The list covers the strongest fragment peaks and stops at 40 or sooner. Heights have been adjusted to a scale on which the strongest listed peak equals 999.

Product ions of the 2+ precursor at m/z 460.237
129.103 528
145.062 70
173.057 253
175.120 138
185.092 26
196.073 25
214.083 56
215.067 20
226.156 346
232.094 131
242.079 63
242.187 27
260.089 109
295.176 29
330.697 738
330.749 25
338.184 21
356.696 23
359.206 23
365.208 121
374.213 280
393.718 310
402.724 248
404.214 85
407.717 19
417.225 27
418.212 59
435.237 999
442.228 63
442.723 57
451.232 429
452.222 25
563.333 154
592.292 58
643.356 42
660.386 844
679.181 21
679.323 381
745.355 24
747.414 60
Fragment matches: y1 +R = 175.12 | y2 +Y = 338.18 | y3 +P = 435.24 | y4 +K = 563.33 | y5 +P = 660.39 | y5^2+ = 330.70 | y6 +S = 747.41 | y6^2+ = 374.21 | y7^2+ +G = 402.72 | b2 +DG = 173.06 | b3 +S = 260.09 | b7 = 745.36 | y3-H2O = 417.23 | y3-NH3 = 418.21 | y5-NH3 = 643.36 | y6-H2O^2+ = 365.21 | y7-H2O^2+ = 393.72 | b3-H2O = 242.08 | a2 = 145.06 | a3 = 232.09 | prec-H2O^2+ = 451.23 | int SP = 185.09 | int PK = 226.16
Rank 1: DGSPKPYR
How sure: 99%
Chemical formula: C40H62N12O13; Explained intensity: 79%; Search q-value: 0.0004; Measured neutral mass: 918.459 Da; Order not shown by the fragments: none

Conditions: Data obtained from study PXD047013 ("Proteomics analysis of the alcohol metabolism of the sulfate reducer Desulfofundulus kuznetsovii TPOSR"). The origin of the sample is Desulfofundulus sp. TPOSR. The sample: strain: TPOSR (DSM 110707); genome: GCF_011393055.1; material: cells; treatment: methanol (20 mM) as electron donor; time: mid-exponential phase. Digestion was done with trypsin. Peptides were fragmented with HCD and the spectra were recorded on Orbitrap Exploris 480.